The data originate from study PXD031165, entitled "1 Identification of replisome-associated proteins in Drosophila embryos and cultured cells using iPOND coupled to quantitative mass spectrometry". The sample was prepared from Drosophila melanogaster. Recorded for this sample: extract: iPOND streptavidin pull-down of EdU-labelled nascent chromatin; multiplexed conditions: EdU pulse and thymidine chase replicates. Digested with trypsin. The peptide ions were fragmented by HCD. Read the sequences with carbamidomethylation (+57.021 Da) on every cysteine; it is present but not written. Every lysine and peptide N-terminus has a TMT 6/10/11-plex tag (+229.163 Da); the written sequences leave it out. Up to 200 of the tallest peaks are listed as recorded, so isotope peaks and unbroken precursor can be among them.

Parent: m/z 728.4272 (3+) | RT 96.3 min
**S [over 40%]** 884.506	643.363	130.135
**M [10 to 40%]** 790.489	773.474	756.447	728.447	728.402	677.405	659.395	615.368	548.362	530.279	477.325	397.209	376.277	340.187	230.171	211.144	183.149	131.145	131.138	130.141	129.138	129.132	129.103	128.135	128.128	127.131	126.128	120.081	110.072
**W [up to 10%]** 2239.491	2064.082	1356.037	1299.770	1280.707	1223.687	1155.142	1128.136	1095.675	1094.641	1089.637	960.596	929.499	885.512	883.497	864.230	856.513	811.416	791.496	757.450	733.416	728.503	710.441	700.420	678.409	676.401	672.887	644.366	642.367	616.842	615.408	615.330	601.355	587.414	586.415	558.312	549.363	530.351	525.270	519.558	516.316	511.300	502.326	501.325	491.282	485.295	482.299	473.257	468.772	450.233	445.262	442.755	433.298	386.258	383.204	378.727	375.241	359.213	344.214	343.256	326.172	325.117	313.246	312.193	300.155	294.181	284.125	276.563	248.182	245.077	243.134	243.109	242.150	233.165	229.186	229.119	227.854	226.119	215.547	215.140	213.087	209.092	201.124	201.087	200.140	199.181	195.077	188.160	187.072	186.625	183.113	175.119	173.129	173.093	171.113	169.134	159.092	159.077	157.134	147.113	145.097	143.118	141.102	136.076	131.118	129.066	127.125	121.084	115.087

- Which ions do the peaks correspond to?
  126.128 → tag reporter
127.125 → tag reporter
127.131 → tag reporter
128.128 → tag reporter
128.135 → tag reporter
129.132 → tag reporter
129.138 → tag reporter
130.135 → tag reporter
130.141 → tag reporter
131.138 → tag reporter
131.145 → tag reporter
143.118 → internal GL-CO
145.097 → internal AT-CO
159.077 → internal EG-CO
171.113 → internal GL
173.093 → internal AT
183.149 → internal PL-CO
187.072 → internal EG
201.087 → internal EA
211.144 → internal PL
215.140 → internal LE-CO
226.119 → internal QP
230.171 → tag ion
242.150 → internal LQ
243.134 → internal LE
300.155 → internal EGL
340.187 → internal PLE
344.214 → b(1)
376.277 → y(1)
397.209 → internal PLEG
445.262 → a(2)
473.257 → b(2)
477.325 → y(2)
530.279 → b(3)
530.351 → y(3)-H2O
548.362 → y(3)
549.363 → y(3) 13C
615.368 → a(4)
643.363 → b(4)
644.366 → b(4) 13C
659.395 → y(4)-H2O
677.405 → y(4)
678.409 → y(4) 13C
728.447 → a(5)
756.447 → b(5)
757.450 → b(5) 13C
790.489 → y(5)
791.496 → y(5) 13C
856.513 → a(6)
884.506 → b(6)
885.512 → b(6) 13C
960.596 → y(7)
1089.637 → y(8)
1094.641 → b(8)
1223.687 → b(9)
1280.707 → b(10)
1299.770 → y(10)

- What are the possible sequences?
  NEGLLQPLEGLIEATK (99%)